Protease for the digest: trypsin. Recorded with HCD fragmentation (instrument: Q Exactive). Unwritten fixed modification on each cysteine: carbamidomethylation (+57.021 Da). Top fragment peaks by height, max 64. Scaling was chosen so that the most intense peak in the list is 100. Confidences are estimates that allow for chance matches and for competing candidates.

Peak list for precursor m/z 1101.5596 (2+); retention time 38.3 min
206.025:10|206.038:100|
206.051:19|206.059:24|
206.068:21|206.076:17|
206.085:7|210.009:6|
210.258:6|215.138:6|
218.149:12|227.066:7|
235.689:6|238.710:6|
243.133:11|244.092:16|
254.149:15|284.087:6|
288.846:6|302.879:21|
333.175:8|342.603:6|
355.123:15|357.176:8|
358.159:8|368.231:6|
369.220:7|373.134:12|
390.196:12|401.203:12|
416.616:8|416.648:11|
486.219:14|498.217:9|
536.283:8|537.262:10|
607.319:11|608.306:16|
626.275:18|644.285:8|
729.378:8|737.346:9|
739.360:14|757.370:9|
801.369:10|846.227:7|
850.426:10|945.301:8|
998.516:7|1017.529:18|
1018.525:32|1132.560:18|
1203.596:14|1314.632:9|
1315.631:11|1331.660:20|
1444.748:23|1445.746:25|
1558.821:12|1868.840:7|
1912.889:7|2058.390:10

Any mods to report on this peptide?
Yep: deamidation on N19.

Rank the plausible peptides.
GTLEDQIISANPLLEAFGN(deam)AK (98%)

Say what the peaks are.
218.149 is y2 | 333.175 is y3 | 390.196 is y4 | 537.262 is y5 | 608.306 is y6 | 737.346 is y7 | 850.426 is y8 | 1445.746 is y14 | 1558.821 is y15 | 401.203 is b4 | 644.285 is b6 | 757.370 is b7 | 1315.631 is y13-NH3 | 254.149 is b3-H2O | 498.217 is b5-H2O | 626.275 is b6-H2O | 739.360 is b7-H2O | 729.378 is a7 | 244.092 is internal-GN(deam)A | 355.123 is internal-EDQ-H2O | 357.176 is internal-DQI | 358.159 is internal-LED | 373.134 is internal-EDQ | 486.219 is internal-LEDQ

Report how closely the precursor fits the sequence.
theoretical_mz=1101.5681; error=-7.7 ppm.

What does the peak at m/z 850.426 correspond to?
The signal at m/z 850.426 corresponds to y8, namely the last 8 residues (LEAFGNAK), charge 1+.